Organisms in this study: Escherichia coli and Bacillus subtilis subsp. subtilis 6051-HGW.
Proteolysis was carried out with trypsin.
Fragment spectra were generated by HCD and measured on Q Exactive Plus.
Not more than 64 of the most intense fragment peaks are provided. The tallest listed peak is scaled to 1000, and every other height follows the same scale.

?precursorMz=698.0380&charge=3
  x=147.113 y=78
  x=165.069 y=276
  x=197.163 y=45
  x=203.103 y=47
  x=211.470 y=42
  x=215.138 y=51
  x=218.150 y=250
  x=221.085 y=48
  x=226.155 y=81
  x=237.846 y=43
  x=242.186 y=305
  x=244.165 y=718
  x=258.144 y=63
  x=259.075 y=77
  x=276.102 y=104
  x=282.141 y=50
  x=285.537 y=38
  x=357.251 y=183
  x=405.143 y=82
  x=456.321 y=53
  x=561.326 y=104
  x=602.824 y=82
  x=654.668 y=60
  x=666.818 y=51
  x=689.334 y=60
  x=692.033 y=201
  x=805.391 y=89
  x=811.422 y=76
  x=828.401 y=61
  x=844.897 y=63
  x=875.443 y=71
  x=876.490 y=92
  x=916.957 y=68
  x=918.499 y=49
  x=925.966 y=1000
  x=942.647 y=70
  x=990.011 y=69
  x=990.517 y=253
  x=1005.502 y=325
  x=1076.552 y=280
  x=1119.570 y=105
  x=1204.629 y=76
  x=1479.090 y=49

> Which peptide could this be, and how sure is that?
IKTESESLKASLEDLTEAK
Estimated confidence: high

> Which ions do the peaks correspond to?
147.113,y1
215.138,LT internal
218.150,y2
242.186,b2
561.326,y5
602.824,y11++
692.033,prec-H2O+++
805.391,y7
875.443,y16++
916.957,y17-H2O++
925.966,y17++
990.011,y18++
1005.502,y9
1076.552,y10
1204.629,y11

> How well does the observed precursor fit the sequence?
The calculated m/z comes out at 698.0388, for an error of -1.2 ppm.

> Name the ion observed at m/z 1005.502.
The signal at m/z 1005.502 is annotated y9: the last 9 residues (SLEDLTEAK), charge 1+.

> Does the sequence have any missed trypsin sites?
Cleavage did not occur after K2 and K9; the total is 2.